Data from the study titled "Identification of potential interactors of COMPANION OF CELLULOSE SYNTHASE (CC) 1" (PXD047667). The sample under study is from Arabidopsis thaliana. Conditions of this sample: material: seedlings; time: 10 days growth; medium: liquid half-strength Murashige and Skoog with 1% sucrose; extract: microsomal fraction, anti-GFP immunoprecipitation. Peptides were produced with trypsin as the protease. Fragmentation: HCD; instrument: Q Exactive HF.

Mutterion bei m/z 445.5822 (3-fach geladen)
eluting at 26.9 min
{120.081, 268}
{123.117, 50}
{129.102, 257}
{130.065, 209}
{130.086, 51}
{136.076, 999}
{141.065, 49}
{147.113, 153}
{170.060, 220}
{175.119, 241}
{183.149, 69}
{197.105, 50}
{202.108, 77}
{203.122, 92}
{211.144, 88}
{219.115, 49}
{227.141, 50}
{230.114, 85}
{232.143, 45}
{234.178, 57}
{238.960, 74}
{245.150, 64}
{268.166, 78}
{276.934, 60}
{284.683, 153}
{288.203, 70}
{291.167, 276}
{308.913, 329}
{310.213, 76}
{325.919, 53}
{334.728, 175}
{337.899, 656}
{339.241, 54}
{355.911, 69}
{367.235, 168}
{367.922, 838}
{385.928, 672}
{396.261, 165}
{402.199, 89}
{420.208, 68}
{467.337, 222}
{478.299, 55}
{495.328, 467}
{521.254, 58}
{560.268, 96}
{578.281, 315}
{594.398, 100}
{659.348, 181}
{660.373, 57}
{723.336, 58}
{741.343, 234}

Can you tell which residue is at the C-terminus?
K = lysine.

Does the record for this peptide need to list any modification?
Nope.

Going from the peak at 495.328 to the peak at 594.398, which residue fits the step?
A residue mass of 99.068, that of valine (V), matches the observed gap of 99.070.

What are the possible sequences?
KGPLVVYGTEGSK
Chance of being right: 99%
Could also be: nothing close

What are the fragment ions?
129.102  y1-H2O
130.086  y1-NH3
136.076  immonium Y
147.113  y1
268.166  int GPL
291.167  y3
310.213  int PLV
367.235  int GPLV
396.261  b4
402.199  y4-H2O
420.208  y4
467.337  a5
478.299  b5-NH3
495.328  b5
521.254  y5
560.268  y6-H2O
578.281  y6
594.398  b6
723.336  y7-H2O
741.343  y7

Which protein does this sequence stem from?
Large ribosomal subunit protein uL4z (RPL4A, Q9SF40), residues 210 to 222; number of other genes with the same peptide: 2.

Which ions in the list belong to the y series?
y1, y3, y4, y5, y6 and y7.

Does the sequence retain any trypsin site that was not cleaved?
Yes, 1: after K1.

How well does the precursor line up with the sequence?
The m/z should be 445.5820 in theory, so the error is +0.5 ppm.